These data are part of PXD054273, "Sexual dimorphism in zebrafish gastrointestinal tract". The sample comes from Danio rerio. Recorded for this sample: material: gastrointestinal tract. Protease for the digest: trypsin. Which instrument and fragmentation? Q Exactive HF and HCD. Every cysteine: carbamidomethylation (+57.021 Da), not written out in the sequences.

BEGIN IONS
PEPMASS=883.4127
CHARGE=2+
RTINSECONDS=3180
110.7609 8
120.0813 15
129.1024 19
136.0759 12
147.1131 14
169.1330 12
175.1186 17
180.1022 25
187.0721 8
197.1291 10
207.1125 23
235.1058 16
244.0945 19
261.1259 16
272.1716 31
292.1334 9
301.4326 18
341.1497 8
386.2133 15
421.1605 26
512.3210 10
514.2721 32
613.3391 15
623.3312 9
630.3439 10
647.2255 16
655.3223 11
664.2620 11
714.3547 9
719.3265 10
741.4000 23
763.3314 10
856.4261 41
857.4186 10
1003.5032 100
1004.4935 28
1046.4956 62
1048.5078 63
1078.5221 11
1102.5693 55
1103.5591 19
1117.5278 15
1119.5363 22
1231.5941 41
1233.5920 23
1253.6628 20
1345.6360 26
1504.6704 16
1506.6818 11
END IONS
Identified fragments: 120.0813 (F immonium), 175.1186 (y1), 187.0721 (int. GE), 207.1125 (a2), 235.1058 (b2), 244.0945 (int. EN), 272.1716 (y2), 292.1334 (b3), 386.2133 (y3), 514.2721 (y4), 613.3391 (y5), 647.2255 (b6-NH3), 664.2620 (b6), 741.4000 (y6), 763.3314 (b7), 856.4261 (y7), 1003.5032 (y8), 1102.5693 (y9), 1231.5941 (y10), 1345.6360 (y11)
Shortlist:
  SFGENEVFDQVQNPR (99%)
Molecular formula: C76H112N22O27; Calculated monoisotopic mass: 1764.8067 Da; Intensity explained: 50%; Observed mass: 1764.811 Da; Peptide ends: one end was not made by the enzyme